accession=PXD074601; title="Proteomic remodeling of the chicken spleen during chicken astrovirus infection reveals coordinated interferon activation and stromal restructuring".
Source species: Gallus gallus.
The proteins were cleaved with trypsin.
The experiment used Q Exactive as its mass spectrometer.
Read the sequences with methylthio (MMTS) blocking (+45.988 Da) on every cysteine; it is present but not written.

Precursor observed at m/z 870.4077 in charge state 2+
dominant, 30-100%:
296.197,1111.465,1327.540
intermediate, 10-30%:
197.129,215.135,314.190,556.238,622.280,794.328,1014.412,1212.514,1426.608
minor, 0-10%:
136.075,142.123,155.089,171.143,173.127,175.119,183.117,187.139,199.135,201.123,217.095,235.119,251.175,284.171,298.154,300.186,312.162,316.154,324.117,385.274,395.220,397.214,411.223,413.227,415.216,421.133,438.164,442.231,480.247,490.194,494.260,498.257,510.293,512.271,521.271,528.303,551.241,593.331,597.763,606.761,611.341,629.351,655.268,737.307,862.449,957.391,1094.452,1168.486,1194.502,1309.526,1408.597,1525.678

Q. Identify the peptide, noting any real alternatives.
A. LTVVDTPGYGDAINCR
Match confidence: 99%
Alternative assignments: none

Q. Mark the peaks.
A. 136.075: imm(Y), 173.127: internal TV-CO, 175.119: y1, 197.129: b2-H2O, 201.123: internal TV, 296.197: b3-H2O, 324.117: y2, 415.216: internal TVVD, 421.133: y3-NH3, 490.194: internal PGYGD, 510.293: b5-H2O, 528.303: b5, 551.241: y4, 556.238: y10++, 606.761: y11++, 611.341: b6-H2O, 622.280: y5, 629.351: b6, 655.268: y12-H2O++, 737.307: y6, 794.328: y7, 957.391: y8, 1014.412: y9, 1111.465: y10, 1194.502: y11-H2O, 1212.514: y11, 1309.526: y12-H2O, 1327.540: y12, 1408.597: y13-H2O, 1426.608: y13, 1525.678: y14

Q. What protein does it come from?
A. Septin (SEPTIN2, A0A8V1A0E1), residues 97 to 112.